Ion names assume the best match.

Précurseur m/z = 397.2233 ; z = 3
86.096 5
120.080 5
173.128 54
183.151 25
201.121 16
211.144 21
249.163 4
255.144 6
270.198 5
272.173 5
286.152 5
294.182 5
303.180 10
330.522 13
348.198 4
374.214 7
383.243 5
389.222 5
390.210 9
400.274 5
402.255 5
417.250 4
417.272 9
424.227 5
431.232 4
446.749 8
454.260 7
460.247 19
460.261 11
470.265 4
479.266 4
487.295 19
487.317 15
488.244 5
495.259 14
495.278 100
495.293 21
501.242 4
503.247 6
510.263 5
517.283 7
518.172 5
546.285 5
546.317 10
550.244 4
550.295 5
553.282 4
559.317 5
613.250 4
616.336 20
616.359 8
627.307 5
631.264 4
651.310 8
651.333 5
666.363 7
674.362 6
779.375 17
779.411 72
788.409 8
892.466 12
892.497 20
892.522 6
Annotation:
mz,ion
400.274,y3
487.295,y4
616.336,y5
779.411,y6
390.210,y6^2
892.497,y7
446.749,y7^2
495.278,y8^2
330.522,y8^3
201.121,b2
383.243,y3-NH3
470.265,y4-NH3
173.128,a2
183.151,internal-PL-CO
211.144,internal-PL
86.096,imm. L/I
Candidate: TVPLYESPRK, probability 99%
Modifications: none | Elemental formula: C54H88N14O16 | Theoretical neutral mass: 1188.6503 Da | Organism: Homo sapiens | Precursor neutral mass: 1188.648 Da | Residues whose order the peaks leave open: T1-V2, P8-K10

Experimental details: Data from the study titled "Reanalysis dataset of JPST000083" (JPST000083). The material is from Homo sapiens. Conditions of this sample: strain: 414C2 induced pluripotent stem cell line; material: cells. For digestion, trypsin was used. Analysis was carried out on TripleTOF 5600.